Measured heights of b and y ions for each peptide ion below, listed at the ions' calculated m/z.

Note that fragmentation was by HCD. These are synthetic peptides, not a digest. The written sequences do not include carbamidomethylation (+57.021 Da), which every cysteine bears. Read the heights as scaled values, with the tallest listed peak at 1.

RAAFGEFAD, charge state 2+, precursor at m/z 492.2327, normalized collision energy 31
134.045:0.19 y1
205.082:0.27 y2
299.183:0.02 b3
316.661:0.04 b6++
352.150:0.03 y3
390.195:0.02 b7++
446.251:0.05 b4
503.272:0.07 b5
632.315:1.00 b6
779.383:0.66 b7
850.421:0.10 b8

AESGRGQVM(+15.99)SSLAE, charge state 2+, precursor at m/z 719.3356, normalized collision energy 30
148.060:0.38 y1
201.087:0.36 b2
219.098:1.00 y2
288.119:0.04 b3
332.182:0.14 y3
393.199:0.09 b8++
419.214:0.03 y4
466.716:0.50 b9++
506.246:0.15 y5
510.232:0.27 b10++
547.269:0.03 y10++
553.748:0.45 b11++
558.263:0.07 b6
610.290:0.26 b12++
645.809:0.12 b13++
653.281:0.11 y6
686.322:0.25 b7
785.390:0.51 b8
932.425:0.47 b9
1019.457:0.17 b10
1106.490:0.52 b11
1150.552:0.03 y11
1219.574:0.38 b12
1237.584:0.08 y12
1290.611:0.07 b13

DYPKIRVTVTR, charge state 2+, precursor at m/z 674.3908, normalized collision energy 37
175.119:0.22 y1
276.167:0.01 y2
279.098:0.02 b2
375.235:0.01 y3
422.772:0.01 y7++
476.283:0.03 y4
486.819:0.01 y8++
535.346:0.16 y9++
575.351:0.06 y5
616.877:1.00 y10++
773.430:0.01 b6